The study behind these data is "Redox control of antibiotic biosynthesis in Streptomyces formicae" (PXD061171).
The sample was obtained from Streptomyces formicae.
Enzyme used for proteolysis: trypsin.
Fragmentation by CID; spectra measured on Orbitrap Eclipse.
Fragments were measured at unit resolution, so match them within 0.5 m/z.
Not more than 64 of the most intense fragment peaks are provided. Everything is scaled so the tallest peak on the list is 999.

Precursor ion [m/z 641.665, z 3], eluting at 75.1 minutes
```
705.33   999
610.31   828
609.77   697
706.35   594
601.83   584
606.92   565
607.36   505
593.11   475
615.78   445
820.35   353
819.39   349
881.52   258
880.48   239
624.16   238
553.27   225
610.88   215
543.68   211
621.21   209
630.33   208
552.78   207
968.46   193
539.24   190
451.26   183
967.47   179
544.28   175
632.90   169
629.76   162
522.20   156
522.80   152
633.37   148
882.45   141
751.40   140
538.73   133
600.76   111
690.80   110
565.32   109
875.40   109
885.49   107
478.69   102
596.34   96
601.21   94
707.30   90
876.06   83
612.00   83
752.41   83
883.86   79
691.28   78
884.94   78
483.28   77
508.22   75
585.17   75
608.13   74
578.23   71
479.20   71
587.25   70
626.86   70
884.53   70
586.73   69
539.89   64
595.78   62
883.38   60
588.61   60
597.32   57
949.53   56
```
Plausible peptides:
  (+304.21)-LFWESHNPTQGFR	0.99
PTMs: a TMTpro tag on the N-terminus
Formula: C83[13C]7H128N22[15N]2O23
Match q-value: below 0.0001
Observed mass: 1921.973 Da
Residues whose order the peaks leave open: L1-F2, P8-R13
What each peak is:
```
705.33   999 <y6>
610.31   828 <b7^2>
609.77   697 <?>
706.35   594 <y6 iso1>
601.83   584 <?>
606.92   565 <?>
607.36   505 <?>
593.11   475 <?>
615.78   445 <?>
820.35   353 <?>
819.39   349 <y7>
881.52   258 <?>
880.48   239 <b4>
624.16   238 <?>
553.27   225 <?>
610.88   215 <?>
543.68   211 <?>
621.21   209 <?>
630.33   208 <?>
552.78   207 <b6^2>
968.46   193 <?>
539.24   190 <?>
451.26   183 <?>
967.47   179 <b5>
544.28   175 <?>
632.90   169 <?>
629.76   162 <?>
522.20   156 <y9^2>
522.80   152 <?>
633.37   148 <?>
882.45   141 <?>
751.40   140 <b3>
538.73   133 <?>
600.76   111 <?>
690.80   110 <?>
565.32   109 <b2>
875.40   109 <?>
885.49   107 <?>
478.69   102 <y8^2>
596.34   96 <?>
601.21   94 <?>
707.30   90 <?>
876.06   83 <?>
612.00   83 <?>
752.41   83 <b3 iso1>
883.86   79 <?>
691.28   78 <?>
884.94   78 <?>
483.28   77 <?>
508.22   75 <?>
585.17   75 <?>
608.13   74 <?>
578.23   71 <?>
479.20   71 <?>
587.25   70 <?>
626.86   70 <?>
884.53   70 <?>
586.73   69 <y10^2>
539.89   64 <?>
595.78   62 <?>
883.38   60 <?>
588.61   60 <?>
597.32   57 <?>
949.53   56 <b5-H2O>
```